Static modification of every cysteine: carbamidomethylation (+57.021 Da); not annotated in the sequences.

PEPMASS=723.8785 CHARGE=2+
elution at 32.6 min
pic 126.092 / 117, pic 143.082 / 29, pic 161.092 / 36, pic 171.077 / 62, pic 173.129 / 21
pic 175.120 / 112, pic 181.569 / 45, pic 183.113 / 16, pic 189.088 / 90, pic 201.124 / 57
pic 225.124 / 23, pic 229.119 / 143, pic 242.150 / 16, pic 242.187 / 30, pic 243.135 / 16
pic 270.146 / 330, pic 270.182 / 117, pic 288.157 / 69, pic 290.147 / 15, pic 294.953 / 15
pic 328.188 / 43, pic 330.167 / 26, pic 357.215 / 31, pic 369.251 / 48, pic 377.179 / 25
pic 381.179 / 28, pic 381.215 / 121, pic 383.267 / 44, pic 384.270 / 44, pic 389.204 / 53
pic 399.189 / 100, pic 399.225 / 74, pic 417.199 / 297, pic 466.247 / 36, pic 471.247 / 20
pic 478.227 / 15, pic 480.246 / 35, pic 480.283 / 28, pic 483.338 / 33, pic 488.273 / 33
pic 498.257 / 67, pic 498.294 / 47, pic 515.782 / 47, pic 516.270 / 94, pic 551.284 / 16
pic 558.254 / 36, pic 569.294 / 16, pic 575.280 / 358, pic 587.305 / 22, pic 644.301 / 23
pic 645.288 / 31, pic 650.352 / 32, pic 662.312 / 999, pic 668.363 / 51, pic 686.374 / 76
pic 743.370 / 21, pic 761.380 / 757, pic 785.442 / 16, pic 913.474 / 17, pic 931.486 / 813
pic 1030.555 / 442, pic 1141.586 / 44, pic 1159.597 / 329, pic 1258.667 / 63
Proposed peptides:
* STVEVK(ac)VSPTSDR, 99%
Modifications: acetylation on K6
Calculated mass: 1445.7362 Da
Backbone bonds with an ion: 11 of 12
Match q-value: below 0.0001
Protein match: Aconitate hydratase, mitochondrial (ACO1, P19414)
Species: Saccharomyces cerevisiae
Neutral mass: 1445.742 Da
Order not fixed by the main ion series: S1-T2
What each peak is: 662.31 is y6+ | 931.49 is y8+ | 761.38 is y7+ | 1030.56 is y9+ | 575.28 is y5+ | 270.15 is b3-H2O+ | 1159.60 is y10+ | 417.20 is b4+ | 229.12 is int. VE | 381.22 is int. EVK(ac)-H2O | 126.09 is K(ac)-NH3 immonium | 270.18 is int. VK(ac) | 175.12 is y1+ | 399.19 is b4-H2O+ | 516.27 is b5+ | 189.09 is b2+ | 686.37 is b6+ | 399.23 is int. EVK(ac) | 288.16 is b3+ | 498.26 is b5-H2O+ | 1258.67 is y11+ | 171.08 is b2-H2O+ | 201.12 is int. TV | 389.20 is a4+ | 668.36 is b6-H2O+ | 369.25 is int. VK(ac)V | 515.78 is y9++ | 498.29 is int. VEVK(ac) | 1141.59 is y10-H2O+ | 328.19 is int. VEV | 466.25 is y8++ | 558.25 is y5-NH3+ | 161.09 is a2+ | 488.27 is a5+ | 357.22 is int. K(ac)VS | 645.29 is y6-NH3+ | 242.19 is int. VK(ac)-CO | 330.17 is int. TVE | 377.18 is y3+ | 644.30 is y6-H2O+ | 743.37 is y7-H2O+ | 173.13 is int. TV-CO | 913.47 is y8-H2O+ | 785.44 is b7+ | 183.11 is int. TV-H2O | 290.15 is y2+ | 478.23 is y4+

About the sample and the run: Sample origin: Saccharomyces cerevisiae. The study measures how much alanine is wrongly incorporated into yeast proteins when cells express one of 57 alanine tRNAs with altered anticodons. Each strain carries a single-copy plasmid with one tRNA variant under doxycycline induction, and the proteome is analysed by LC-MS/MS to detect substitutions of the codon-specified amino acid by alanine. The sample: material: cells; medium: medium lacking leucine and uracil. The protease used was trypsin. Fragmentation: HCD; instrument: Orbitrap Eclipse.